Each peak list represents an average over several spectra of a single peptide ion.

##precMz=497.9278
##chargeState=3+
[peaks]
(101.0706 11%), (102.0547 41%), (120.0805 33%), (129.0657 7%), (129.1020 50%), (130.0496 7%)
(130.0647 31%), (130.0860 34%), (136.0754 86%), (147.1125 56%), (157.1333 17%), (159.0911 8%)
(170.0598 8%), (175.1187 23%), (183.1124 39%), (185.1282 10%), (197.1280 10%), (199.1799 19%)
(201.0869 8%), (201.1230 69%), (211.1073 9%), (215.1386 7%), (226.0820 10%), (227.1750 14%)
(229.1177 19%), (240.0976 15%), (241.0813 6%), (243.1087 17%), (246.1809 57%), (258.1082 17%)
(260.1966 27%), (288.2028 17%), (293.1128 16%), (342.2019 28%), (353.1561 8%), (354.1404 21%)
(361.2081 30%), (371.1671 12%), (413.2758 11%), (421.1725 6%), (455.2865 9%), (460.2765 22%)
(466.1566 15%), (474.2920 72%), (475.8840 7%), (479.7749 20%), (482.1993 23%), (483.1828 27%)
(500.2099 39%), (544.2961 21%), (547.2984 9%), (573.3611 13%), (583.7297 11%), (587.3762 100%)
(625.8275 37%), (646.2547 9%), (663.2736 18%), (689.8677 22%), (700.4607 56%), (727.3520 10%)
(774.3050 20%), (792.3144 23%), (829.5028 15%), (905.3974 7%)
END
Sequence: QNQEYEILLDVK 99%
PTMs: none | Theoretical neutral mass: 1490.7617 Da | Explained intensity: 69% | Backbone bonds with an ion: 10 of 11
Fragment matches: 147.1125 y1 | 246.1809 y2 | 361.2081 y3 | 474.2920 y4 | 587.3762 y5 | 700.4607 y6 | 829.5028 y7 | 243.1087 b2 | 371.1671 b3 | 500.2099 b4 | 663.2736 b5 | 792.3144 b6 | 905.3974 b7 | 129.1020 y1-H2O | 130.0860 y1-NH3 | 226.0820 b2-NH3 | 353.1561 b3-H2O | 354.1404 b3-NH3 | 482.1993 b4-H2O | 483.1828 b4-NH3 | 774.3050 b6-H2O | 101.0706 a1 | 199.1799 IL-CO internal | 201.1230 LD-CO internal | 227.1750 IL internal | 229.1177 LD internal | 240.0976 QE-H2O internal | 258.1082 QE internal | 293.1128 EY internal | 342.2019 LLD internal | 421.1725 QEY internal | 455.2865 ILLD internal | 102.0547 immonium E | 136.0754 immonium Y

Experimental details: The sample analysed here came from Homo sapiens. Peptides were fragmented with HCD.